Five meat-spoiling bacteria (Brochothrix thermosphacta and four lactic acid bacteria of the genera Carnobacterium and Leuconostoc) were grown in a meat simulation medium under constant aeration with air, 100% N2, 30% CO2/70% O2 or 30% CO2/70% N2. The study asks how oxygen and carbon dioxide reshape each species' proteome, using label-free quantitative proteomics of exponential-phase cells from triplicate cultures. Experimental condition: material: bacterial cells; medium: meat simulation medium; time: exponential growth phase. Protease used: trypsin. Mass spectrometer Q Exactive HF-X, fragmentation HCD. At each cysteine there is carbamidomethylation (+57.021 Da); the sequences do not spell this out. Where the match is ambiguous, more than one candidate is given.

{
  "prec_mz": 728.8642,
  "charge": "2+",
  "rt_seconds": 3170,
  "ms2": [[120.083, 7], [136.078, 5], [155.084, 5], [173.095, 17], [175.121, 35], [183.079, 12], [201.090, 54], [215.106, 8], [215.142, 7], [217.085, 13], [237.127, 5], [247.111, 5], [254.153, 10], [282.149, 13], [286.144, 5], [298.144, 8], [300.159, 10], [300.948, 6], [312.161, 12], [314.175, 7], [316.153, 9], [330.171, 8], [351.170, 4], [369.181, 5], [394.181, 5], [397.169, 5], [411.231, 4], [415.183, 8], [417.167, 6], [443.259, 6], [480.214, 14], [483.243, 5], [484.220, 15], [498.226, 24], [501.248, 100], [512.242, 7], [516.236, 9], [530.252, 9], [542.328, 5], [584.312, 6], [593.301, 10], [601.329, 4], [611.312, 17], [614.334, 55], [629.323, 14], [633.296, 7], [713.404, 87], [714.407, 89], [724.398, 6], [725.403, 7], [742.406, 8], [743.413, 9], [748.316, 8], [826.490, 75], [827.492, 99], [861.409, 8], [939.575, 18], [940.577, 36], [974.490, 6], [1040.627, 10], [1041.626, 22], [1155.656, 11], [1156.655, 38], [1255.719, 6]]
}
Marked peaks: 861.409 y8; 748.316 y7; 120.083 imm. F; 633.296 y6; 974.490 y9; 136.078 imm. Y; 237.127 a2; 394.181 b3-H2O; 247.111 b2-H2O
Match: YTFALLDGEDNAK
Certainty: highly likely, 90%
Chemical formula: C65H97N15O23; Error: +17.6 ppm; Explained intensity: 5%; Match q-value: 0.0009; From protein: N-acetyltransferase (BTBSAS_280016, A0A1D2K1M5); Organism: Brochothrix thermosphacta